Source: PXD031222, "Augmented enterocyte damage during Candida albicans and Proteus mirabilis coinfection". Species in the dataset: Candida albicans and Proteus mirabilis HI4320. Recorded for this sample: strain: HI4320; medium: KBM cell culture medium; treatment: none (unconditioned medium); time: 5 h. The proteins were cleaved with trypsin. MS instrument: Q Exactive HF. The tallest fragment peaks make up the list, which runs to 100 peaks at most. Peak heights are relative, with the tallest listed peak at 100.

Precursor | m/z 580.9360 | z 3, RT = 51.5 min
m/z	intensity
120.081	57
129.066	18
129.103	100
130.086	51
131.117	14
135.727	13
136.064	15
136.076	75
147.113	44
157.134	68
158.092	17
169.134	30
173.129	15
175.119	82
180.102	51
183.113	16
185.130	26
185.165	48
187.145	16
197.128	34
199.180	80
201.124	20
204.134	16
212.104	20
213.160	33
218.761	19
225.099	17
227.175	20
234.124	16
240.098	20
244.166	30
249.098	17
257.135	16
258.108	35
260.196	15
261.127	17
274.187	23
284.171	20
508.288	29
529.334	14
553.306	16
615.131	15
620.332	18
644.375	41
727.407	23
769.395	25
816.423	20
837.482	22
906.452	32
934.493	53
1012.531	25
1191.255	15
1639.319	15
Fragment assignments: 175.119 is y1 +R, 508.288 is y4 +SVF, 769.395 is y6 +NF, 906.452 is y7 +H, 185.130 is b2 +AL, 158.092 is y1-NH3, 157.134 is a2, 120.081 is imm. F
Best candidate: ALQSC(cam)M(ox)QHNFSVFR [90%]
Elemental formula: C74H113N23O22S2; Calculated monoisotopic mass: 1739.7872 Da; Bonds covered: 5 of 13; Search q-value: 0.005; Observed mass: 1739.786 Da; Residues the ladder does not order: A1-L2, Q3-Q7, N9-F10, S11-F13